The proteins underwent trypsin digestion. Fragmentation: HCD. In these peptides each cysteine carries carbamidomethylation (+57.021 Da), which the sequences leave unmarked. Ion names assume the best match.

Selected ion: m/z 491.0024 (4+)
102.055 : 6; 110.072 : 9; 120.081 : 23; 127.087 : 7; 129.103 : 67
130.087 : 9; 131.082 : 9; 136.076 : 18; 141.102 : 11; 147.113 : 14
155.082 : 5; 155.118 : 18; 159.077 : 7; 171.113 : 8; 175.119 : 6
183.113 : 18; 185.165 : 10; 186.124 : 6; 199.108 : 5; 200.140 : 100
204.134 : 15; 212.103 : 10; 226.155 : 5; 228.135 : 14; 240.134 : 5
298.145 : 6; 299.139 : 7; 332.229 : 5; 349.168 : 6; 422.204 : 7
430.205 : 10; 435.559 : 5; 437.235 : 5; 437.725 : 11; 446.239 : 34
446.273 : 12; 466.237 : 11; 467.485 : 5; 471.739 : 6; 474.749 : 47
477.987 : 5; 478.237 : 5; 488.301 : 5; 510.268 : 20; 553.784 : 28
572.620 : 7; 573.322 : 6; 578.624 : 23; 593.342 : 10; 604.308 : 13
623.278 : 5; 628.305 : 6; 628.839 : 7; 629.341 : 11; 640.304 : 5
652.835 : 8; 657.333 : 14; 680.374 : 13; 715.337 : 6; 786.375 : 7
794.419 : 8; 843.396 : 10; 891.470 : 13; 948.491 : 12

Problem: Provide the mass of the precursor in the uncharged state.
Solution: The calculation (m/z − 1.00728) × 4 returns 1959.980 Da.

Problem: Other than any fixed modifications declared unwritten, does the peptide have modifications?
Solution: No modification to report.

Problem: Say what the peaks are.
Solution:
- 147.113: y1 +K
- 204.134: y2 +G
- 332.229: y3 +K
- 446.273: y4 +N
- 593.342: y5 +F
- 680.374: y6 +S
- 794.419: y7 +N
- 891.470: y8 +P
- 446.239: y8(2+)
- 948.491: y9 +G
- 474.749: y9(2+)
- 510.268: y10(2+) +A
- 553.784: y11(2+) +S
- 604.308: y12(2+) +T
- 652.835: y13(2+) +P
- 435.559: y13(3+)
- 578.624: y17(3+)
- 228.135: b2 +NI
- 657.333: b6
- 471.739: b9(2+) +PTS
- 129.103: y1-H2O
- 130.087: y1-NH3
- 186.124: y2-H2O
- 437.235: y8-H2O(2+)
- 437.725: y8-NH3(2+)
- 466.237: y9-NH3(2+)
- 640.304: b6-NH3
- 200.140: a2
- 629.341: a6
- 127.087: internal-GP-CO
- 131.082: internal-SA-CO
- 155.082: internal-GP
- 159.077: internal-SA
- 171.113: internal-IG
- 199.108: internal-TP
- 212.103: internal-PN
- 430.205: internal-GRDT
- 120.081: immonium F

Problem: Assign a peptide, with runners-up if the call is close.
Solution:
1. NIGRDTPTSAGPNSFNKGK, 0.99